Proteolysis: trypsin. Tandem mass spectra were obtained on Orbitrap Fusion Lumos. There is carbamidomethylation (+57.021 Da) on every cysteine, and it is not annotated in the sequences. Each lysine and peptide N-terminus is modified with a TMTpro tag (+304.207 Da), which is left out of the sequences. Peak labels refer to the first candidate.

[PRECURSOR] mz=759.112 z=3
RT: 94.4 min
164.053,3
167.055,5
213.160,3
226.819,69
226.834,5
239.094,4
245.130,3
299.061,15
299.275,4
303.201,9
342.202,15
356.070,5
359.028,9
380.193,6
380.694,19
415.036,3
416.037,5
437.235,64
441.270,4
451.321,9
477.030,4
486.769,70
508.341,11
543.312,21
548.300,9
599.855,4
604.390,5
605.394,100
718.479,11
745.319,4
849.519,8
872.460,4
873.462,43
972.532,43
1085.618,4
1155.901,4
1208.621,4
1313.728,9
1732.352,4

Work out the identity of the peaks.
605.39 [y3+], 972.53 [b6+], 873.46 [b5+], 342.20 [LLD internal], 508.34 [y2+], 718.48 [y4+], 451.32 [y1+], 1313.73 [b9+], 303.20 [y3++], 548.30 [b2+], 849.52 [y5+], 1085.62 [b7+], 441.27 [DLVL internal], 245.13 [IM internal], 213.16 [LV internal]

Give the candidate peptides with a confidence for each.
1. ENPDLVLLDIMLPGK (99%)

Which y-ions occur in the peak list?
y1, y2, y3, y4 and y5.

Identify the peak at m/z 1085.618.
m/z 1085.618 is identified as b7+, representing the first 7 residues (ENPDLVL), charge 1+.